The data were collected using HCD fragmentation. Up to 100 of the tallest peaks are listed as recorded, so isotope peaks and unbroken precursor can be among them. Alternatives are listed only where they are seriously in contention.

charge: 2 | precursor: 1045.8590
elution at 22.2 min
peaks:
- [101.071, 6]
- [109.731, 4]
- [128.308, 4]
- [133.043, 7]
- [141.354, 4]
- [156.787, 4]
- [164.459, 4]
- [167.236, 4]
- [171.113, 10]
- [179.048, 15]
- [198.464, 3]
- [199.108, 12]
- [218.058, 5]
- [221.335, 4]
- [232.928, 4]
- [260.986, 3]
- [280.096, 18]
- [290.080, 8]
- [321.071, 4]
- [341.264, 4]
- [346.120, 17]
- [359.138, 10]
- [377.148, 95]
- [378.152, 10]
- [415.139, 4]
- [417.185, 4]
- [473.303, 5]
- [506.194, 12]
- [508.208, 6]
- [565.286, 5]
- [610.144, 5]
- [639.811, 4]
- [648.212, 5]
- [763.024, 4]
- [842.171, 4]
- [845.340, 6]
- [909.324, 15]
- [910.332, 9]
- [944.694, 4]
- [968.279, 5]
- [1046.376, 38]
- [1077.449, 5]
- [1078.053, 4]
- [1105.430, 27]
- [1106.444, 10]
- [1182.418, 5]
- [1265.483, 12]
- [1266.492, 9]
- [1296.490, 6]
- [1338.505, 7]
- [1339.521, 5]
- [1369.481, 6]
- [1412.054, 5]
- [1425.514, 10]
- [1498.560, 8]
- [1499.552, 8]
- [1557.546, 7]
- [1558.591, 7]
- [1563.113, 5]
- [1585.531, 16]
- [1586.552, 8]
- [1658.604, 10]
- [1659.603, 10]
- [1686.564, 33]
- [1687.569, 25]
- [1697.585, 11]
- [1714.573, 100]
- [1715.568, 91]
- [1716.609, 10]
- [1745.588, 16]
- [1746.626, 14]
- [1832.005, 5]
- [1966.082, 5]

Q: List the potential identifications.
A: {"C(cam)GQSC(cam)C(cam)RPVC(cam)C(cam)C(cam)EPTC(cam)": "99%"}

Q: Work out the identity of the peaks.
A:
1714.573 b13
377.148 y3
1715.568 b13 isotope
1105.430 b9
280.096 y2
346.120 b3
1745.588 y13
1585.531 b12
179.048 y1
909.324 b7
199.108 internal PT
1265.483 b10
506.194 y4
378.152 y3 isotope
1425.514 b11
1658.604 y12
1659.603 y12 isotope
359.138 y3-H2O
171.113 internal PT-CO
1266.492 b10 isotope
910.332 b7 isotope
290.080 internal C(cam)E
1499.552 y11 isotope
1498.560 y11
133.043 a1
1338.505 y10
101.071 imm Q
968.279 y7-H2O
610.144 internal C(cam)C(cam)C(cam)E
1182.418 y9
648.212 y5-H2O
1077.449 a9
218.058 b2
415.139 b4-H2O
321.071 internal C(cam)C(cam)